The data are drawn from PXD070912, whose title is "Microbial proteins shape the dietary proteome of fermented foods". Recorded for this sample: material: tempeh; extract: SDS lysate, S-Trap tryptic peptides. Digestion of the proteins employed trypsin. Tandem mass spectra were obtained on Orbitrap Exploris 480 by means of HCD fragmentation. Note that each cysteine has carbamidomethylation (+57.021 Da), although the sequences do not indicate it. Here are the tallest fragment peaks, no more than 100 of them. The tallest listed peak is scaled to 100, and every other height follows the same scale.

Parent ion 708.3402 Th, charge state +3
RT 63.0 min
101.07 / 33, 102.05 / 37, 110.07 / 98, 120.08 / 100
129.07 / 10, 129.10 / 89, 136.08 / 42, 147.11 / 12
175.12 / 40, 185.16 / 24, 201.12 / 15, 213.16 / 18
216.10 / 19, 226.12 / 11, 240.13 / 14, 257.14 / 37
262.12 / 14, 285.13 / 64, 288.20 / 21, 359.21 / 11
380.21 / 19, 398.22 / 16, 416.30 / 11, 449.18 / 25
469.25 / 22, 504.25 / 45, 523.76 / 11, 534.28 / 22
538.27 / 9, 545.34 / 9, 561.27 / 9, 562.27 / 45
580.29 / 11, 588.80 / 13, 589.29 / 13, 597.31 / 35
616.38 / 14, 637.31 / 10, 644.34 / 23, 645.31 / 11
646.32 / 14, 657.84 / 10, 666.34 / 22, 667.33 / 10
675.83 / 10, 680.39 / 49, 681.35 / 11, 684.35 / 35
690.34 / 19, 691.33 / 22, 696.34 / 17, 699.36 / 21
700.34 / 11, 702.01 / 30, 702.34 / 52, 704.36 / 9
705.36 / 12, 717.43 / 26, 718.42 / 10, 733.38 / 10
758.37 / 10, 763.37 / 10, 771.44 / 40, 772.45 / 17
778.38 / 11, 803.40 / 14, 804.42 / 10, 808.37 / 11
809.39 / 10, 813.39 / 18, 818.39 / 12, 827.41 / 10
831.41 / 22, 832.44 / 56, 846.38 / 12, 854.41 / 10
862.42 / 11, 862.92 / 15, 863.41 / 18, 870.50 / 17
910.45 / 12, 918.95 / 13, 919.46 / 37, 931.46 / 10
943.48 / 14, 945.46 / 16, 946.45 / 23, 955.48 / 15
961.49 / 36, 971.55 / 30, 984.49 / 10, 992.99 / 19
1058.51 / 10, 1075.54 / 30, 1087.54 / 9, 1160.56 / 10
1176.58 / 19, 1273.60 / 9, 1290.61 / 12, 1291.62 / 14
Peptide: HFLAQSFN[Deamidated]TNEDTAEKLR isolated at M+1 (90%)
PTMs: deamidation on N8; Calculated mass: 2121.0127 Da; Intensity explained: 56%; Bond coverage: 17 of 17; Measured neutral mass: 2121.999 Da (M+1 peak)
Fragment ions:
mz,ion
101.07,Q immonium
102.05,E immonium
110.07,H immonium
120.08,F immonium
175.12,y1
216.10,int(QS)
257.14,a2
285.13,b2
288.20,y2
359.21,y6++
380.21,b3-H2O
398.22,b3
416.30,y3
469.25,b4
538.27,y9++
545.34,y4
580.29,b5-NH3
588.80,y10++
597.31,b5
616.38,y5
637.31,y11-H2O++
646.32,y11++
666.34,b6-H2O
667.33,b6-NH3
684.35,b6
702.01,parent-H2O+++
702.34,parent-NH3+++
717.43,y6
763.37,y13++
813.39,b7-H2O
818.39,y14-H2O++
827.41,y14++
831.41,b7
832.44,y7
854.41,y15-NH3++
862.92,y15++
863.41,y15++ isotope
910.45,y16-H2O++
919.46,y16++
943.48,y8-H2O
946.45,b8
961.49,y8
984.49,y17-NH3++
992.99,y17++
1058.51,y9-NH3
1075.54,y9
1176.58,y10
1273.60,y11-H2O
1291.62,y11